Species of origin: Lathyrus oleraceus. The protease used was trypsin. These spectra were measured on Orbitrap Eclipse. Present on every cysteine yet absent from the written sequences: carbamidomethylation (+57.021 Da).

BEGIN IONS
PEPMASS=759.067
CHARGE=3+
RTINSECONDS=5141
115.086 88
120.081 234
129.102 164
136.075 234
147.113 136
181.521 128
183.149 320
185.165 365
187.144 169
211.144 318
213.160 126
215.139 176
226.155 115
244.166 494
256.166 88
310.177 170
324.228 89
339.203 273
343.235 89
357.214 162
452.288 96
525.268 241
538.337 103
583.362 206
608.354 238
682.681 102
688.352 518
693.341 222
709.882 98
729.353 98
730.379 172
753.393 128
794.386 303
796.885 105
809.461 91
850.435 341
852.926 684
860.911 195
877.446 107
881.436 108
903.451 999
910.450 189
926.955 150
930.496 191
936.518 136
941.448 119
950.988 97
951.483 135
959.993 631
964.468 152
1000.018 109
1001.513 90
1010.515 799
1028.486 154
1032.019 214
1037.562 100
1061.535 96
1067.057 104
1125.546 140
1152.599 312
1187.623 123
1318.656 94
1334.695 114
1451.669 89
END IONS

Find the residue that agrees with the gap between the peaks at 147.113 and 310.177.
Peak-to-peak difference 163.064; matches tyrosine (Y), residue mass 163.063.

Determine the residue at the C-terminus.
That is lysine (K).

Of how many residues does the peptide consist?
A total of 21 residues.

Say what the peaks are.
147.113,y1+ +K
310.177,y2+ +Y
525.268,y5+ +SGA
850.435,y8+ +PLD
852.926,y15++
903.451,y16++ +T
959.993,y17++ +I
1010.515,y18++ +T
1067.057,y19++ +L
256.166,b3+ +AAL
357.214,b4+ +T
129.102,y1-H2O+
950.988,y17-H2O++
951.483,y17-NH3++
1001.513,y18-H2O++
339.203,b4-H2O+
452.288,b5-H2O+
115.086,a2+
753.393,p-NH3+++
183.149,int. PL-CO
187.144,int. LT-CO
211.144,int. PL
215.139,int. LT
120.081,imm. F
136.075,imm. Y

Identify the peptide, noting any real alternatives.
AALTITPRPPEFMPLDSGAYK (very high, 99%)
Probably mixed in: KPPFIPEIDDPSFTSLM[+15.9949]GNR [z=3] - b2+ 226.155, b5+ 583.362, y6+ 693.341, y7+ 794.386, b7+ 809.461, y8+ 941.448, y9+ 1028.486, b9+ 1037.562, b10+ 1152.599